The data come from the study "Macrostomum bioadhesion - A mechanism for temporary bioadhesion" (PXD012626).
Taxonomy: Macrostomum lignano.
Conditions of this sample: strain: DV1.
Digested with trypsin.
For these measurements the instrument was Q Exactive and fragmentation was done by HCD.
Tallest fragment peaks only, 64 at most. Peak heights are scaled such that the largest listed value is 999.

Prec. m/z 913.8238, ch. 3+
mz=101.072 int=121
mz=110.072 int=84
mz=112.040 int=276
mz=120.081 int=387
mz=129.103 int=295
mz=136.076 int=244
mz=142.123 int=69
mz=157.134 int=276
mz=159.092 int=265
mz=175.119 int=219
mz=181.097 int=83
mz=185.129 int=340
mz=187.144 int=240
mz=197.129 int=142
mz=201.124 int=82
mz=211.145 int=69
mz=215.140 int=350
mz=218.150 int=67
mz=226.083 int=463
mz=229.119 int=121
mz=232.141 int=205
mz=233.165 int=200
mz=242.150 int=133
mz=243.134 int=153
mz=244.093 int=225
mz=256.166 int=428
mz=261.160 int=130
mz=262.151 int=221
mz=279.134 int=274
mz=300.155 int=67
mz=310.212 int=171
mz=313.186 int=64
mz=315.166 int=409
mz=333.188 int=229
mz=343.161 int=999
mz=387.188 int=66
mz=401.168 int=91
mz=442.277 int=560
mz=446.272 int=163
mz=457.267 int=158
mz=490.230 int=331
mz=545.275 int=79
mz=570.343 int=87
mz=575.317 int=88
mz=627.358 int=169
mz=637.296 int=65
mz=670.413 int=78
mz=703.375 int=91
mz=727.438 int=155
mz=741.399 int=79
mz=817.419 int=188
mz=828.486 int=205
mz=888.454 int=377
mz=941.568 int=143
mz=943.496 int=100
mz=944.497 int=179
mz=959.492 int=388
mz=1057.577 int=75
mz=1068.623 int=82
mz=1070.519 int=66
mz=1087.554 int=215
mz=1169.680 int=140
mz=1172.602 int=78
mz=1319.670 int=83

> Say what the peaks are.
  101.072 immonium Q
  175.119 y1
  187.144 a2
  197.129 b2-H2O
  215.140 b2
  262.151 y2
  300.155 int(IDA)
  310.212 b3-H2O
  313.186 int(ALQ)
  333.188 y3
  401.168 int(GDID)
  446.272 y4
  457.267 b4
  575.317 y5
  703.375 y6
  817.419 y7
  888.454 y8
  959.492 y9
  1068.623 b9
  1070.519 y10-NH3
  1087.554 y10

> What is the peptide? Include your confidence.
LTLEIKELQGDIDALQAANQELASR, 99%

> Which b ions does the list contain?
b2, b4 and b9.

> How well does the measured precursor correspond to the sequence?
With a calculated m/z of 913.8223, the error comes to +1.7 ppm.